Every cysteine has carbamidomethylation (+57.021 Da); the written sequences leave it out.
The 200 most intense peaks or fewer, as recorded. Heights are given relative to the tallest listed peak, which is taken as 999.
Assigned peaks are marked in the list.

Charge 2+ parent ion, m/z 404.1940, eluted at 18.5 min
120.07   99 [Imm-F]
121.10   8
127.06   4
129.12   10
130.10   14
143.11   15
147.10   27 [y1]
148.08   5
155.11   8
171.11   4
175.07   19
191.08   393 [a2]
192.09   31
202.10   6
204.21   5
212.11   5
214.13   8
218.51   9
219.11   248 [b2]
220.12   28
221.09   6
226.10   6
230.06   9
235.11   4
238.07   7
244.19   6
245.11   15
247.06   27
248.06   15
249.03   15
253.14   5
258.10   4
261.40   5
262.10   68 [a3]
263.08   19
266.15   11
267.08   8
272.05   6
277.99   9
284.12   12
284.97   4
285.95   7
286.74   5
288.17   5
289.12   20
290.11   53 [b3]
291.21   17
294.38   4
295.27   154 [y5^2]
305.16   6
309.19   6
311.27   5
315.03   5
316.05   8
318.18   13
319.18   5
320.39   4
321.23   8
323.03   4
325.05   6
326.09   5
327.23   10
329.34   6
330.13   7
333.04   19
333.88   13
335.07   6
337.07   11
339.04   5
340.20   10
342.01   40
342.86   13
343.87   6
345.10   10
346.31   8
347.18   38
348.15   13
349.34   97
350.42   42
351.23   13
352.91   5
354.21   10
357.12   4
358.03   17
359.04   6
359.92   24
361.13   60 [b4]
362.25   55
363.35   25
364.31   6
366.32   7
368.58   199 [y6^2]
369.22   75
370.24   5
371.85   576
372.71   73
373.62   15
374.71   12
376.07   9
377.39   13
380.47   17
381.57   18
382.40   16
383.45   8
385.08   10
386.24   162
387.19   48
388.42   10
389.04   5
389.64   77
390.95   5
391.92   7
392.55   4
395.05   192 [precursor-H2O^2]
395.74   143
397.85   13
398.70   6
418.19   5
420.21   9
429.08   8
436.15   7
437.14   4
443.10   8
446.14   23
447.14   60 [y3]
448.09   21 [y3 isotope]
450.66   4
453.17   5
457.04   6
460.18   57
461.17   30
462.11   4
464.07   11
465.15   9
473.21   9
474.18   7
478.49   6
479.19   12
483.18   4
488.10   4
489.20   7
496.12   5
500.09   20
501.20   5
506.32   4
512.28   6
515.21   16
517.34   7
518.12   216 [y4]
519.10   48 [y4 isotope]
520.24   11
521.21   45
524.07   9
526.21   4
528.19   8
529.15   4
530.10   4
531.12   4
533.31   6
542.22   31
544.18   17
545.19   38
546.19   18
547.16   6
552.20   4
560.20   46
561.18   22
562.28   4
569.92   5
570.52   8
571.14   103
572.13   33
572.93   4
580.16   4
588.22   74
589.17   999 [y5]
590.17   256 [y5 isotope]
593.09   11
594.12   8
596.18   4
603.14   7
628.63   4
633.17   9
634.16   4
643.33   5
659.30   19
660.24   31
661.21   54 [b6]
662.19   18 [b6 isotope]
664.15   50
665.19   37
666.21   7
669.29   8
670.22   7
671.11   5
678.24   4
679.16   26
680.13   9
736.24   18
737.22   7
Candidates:
1. AFAAM(+31.99)HK (probable, 90%)
Explained intensity: 48% | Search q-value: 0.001 | Source protein: Aspartate aminotransferase (aspC, P00509) | Position in protein: 230-236 | Species: Escherichia coli | Order not fixed by the main ion series: M5-H6

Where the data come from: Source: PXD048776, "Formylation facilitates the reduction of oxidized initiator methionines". Sample source (organism): Escherichia coli. Sample details: method: C18 nanoLC, Orbitrap Fusion Lumos, positive mode, DDA CID. Cleaved with trypsin. Ions fragmented via CID. Fragment masses are of low resolution, good to about 0.5 m/z.